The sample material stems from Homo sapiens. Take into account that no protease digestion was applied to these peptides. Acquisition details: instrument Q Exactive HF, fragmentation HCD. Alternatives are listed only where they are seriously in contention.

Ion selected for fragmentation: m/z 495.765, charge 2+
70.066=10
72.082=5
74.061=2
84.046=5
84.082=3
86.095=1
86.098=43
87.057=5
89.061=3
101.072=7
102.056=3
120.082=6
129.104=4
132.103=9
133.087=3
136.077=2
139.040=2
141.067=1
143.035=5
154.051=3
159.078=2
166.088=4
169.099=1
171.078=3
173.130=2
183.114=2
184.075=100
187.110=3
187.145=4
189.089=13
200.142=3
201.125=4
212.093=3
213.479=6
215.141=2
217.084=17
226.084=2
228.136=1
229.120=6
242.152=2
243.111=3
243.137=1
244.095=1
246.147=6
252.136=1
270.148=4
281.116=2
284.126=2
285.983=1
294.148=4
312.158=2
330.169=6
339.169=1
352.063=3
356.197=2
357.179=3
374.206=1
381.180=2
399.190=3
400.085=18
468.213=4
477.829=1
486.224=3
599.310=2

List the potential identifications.
SELSSIQNL
Certainty: secure, 99%

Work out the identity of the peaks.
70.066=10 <?>
72.082=5 <?>
74.061=2 <?>
84.046=5 <immonium E-H2O>
84.082=3 <?>
86.095=1 <?>
86.098=43 <immonium L/I>
87.057=5 <immonium N>
89.061=3 <?>
101.072=7 <immonium Q>
102.056=3 <immonium E>
120.082=6 <?>
129.104=4 <?>
132.103=9 <y1+>
133.087=3 <?>
136.077=2 <?>
139.040=2 <?>
141.067=1 <?>
143.035=5 <?>
154.051=3 <?>
159.078=2 <?>
166.088=4 <?>
169.099=1 <?>
171.078=3 <?>
173.130=2 <?>
183.114=2 <?>
184.075=100 <?>
187.110=3 <?>
187.145=4 <?>
189.089=13 <a2+>
200.142=3 <?>
201.125=4 <?>
212.093=3 <?>
213.479=6 <?>
215.141=2 <?>
217.084=17 <b2+>
226.084=2 <?>
228.136=1 <y2-H2O+>
229.120=6 <y2-NH3+>
242.152=2 <?>
243.111=3 <?>
243.137=1 <?>
244.095=1 <?>
246.147=6 <y2+>
252.136=1 <?>
270.148=4 <?>
281.116=2 <?>
284.126=2 <?>
285.983=1 <?>
294.148=4 <?>
312.158=2 <b3-H2O+>
330.169=6 <b3+>
339.169=1 <?>
352.063=3 <?>
356.197=2 <y3-H2O+>
357.179=3 <y3-NH3+>
374.206=1 <y3+>
381.180=2 <?>
399.190=3 <b4-H2O+>
400.085=18 <?>
468.213=4 <?>
477.829=1 <?>
486.224=3 <b5-H2O+>
599.310=2 <b6-H2O+>

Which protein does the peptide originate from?
Midasin (MDN1, Q9NU22), residues 4010 to 4018.